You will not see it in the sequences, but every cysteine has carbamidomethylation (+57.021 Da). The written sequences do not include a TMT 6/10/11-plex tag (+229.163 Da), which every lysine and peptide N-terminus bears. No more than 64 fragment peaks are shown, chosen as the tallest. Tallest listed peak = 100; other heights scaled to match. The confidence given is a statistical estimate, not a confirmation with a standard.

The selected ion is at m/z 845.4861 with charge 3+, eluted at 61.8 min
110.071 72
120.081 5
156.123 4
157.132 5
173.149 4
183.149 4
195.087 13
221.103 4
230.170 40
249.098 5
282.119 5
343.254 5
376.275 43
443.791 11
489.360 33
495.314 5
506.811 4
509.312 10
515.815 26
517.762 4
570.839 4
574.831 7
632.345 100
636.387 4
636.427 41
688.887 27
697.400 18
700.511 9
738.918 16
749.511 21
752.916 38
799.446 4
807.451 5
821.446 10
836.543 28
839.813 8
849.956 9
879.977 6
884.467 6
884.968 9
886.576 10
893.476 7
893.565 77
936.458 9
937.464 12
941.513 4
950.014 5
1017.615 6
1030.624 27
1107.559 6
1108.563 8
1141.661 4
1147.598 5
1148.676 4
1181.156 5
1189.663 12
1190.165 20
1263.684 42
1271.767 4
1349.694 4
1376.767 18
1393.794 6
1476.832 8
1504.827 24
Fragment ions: {"376.28": "y1 +K", "489.36": "y2 +L", "636.43": "y3 +F", "749.51": "y4 +L", "836.54": "y5 +S", "893.57": "y6 +G", "1030.62": "y7 +H", "515.82": "y7(2+)", "1271.77": "y9 +LQ", "636.39": "y9(2+)", "343.25": "b1 +L", "700.51": "b2 +K", "886.58": "b4 +GE", "443.79": "b4(2+)", "1017.62": "b5 +M", "509.31": "b5(2+)", "574.83": "b6(2+) +M", "1263.68": "b7 +D", "632.35": "b7(2+)", "1376.77": "b8 +L", "688.89": "b8(2+)", "1504.83": "b9 +Q", "752.92": "b9(2+)", "821.45": "b10(2+) +H", "849.96": "b11(2+) +G", "893.48": "b12(2+) +S", "950.01": "b13(2+) +L", "506.81": "y7-18(2+)", "1141.66": "y8-17", "570.84": "y8-18(2+)", "884.47": "b12-18(2+)", "884.97": "b12-17(2+)", "1476.83": "a9", "839.81": "precursor-17(3+)", "195.09": "internal HG", "282.12": "internal HGS", "110.07": "imm. H", "120.08": "imm. F", "230.17": "whole tag"}
Proposed peptide: LKGEMMDLQHGSLFLK
Conf.: confident, 99%
Close rivals: none in contention
Modified residues: only the fixed ones | Chemical formula: C106[13C]12H195N24[15N]3O29S2 | Precursor mass error: -0.2 ppm | Matched intensity: 82% | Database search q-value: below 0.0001 | From protein: L-lactate dehydrogenase A chain (Ldha, P06151) | Location: 58-73 | Measured neutral mass: 2533.436 Da | Order not fixed by the main ion series: G3-E4

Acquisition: The material is from Mus musculus. Sample conditions: strain: C57BL/6N; sex: male and female mixed in TMT set. Digestion protease: trypsin. For these measurements the instrument was Orbitrap Exploris 240 and fragmentation was done by HCD.